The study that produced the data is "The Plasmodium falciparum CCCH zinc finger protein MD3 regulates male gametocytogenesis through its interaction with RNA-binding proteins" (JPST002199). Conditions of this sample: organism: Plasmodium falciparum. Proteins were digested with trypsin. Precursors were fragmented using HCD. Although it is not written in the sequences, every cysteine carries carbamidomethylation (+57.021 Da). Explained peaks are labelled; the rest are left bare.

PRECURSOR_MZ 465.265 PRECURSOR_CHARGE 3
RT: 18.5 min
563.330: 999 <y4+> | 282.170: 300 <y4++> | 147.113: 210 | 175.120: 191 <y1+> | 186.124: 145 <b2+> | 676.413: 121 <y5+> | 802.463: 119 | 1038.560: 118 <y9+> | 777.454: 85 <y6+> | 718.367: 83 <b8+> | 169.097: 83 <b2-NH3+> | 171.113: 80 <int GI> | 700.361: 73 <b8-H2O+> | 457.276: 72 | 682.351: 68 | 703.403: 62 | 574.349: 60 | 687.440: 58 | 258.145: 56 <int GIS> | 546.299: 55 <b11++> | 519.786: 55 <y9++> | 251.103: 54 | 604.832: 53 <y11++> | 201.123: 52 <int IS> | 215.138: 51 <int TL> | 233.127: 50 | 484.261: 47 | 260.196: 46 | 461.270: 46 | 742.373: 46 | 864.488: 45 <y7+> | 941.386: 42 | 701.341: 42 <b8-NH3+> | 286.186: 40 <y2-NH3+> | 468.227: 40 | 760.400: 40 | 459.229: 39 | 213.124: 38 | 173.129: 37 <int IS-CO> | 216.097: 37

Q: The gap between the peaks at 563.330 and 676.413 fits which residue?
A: The interval measures 113.083 and matches leucine or isoleucine (L/I), residue mass 113.084.

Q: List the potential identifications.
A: GKGISSSTLPYKR, very high, 99%

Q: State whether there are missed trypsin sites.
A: The sequence shows 2: after K2 and K12.

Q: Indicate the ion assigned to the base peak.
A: The peak at m/z 563.330 comes from y4+, that is, the last 4 residues (PYKR), charge 1+.

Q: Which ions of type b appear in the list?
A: b2, b8 and b11.